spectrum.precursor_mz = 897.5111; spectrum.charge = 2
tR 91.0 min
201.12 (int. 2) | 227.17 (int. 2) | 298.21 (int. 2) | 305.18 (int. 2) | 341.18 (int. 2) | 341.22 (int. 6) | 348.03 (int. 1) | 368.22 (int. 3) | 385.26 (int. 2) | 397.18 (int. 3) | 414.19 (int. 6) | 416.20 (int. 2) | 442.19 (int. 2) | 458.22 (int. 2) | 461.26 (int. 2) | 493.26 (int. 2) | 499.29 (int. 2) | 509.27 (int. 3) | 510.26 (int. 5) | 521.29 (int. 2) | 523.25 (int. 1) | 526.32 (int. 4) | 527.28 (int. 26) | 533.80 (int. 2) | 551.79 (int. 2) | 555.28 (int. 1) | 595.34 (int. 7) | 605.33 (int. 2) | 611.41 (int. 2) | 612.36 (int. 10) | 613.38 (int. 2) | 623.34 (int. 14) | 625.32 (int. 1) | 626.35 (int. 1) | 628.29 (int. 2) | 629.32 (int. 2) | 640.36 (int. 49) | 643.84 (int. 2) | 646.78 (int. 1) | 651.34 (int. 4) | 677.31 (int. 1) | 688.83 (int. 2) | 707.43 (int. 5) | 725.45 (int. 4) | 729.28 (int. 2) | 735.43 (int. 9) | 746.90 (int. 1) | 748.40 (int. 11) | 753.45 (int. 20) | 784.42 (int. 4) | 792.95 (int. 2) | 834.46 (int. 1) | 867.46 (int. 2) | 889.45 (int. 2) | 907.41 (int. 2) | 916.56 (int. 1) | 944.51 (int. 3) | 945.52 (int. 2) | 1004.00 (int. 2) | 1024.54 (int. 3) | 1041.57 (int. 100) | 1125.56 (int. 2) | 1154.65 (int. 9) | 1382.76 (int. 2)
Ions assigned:
651.34: y5
748.40: y6 +P
944.51: y8 +PV
1041.57: y9 +P
521.29: y9²⁺
1154.65: y10 +I
1382.76: y12 +DL
784.42: y14²⁺ +NA
341.22: b3 +ILN
527.28: b5 +AD
640.36: b6 +L
753.45: b7 +I
1024.54: y9-NH3
509.27: b5-H2O
510.26: b5-NH3
623.34: b6-NH3
612.36: a6
725.45: a7
414.19: int(LNAD)
Candidates:
1. ILNADLIPPVPEISFR (confidence 99%)
Precursor mass error: -0.6 ppm
Share of listed intensity explained: 74%
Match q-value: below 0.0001
Measured neutral mass: 1793.008 Da
Order taken from the database: P9-V10, E12-R16

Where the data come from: Digestion of the proteins employed trypsin. The instrument was timsTOF Pro.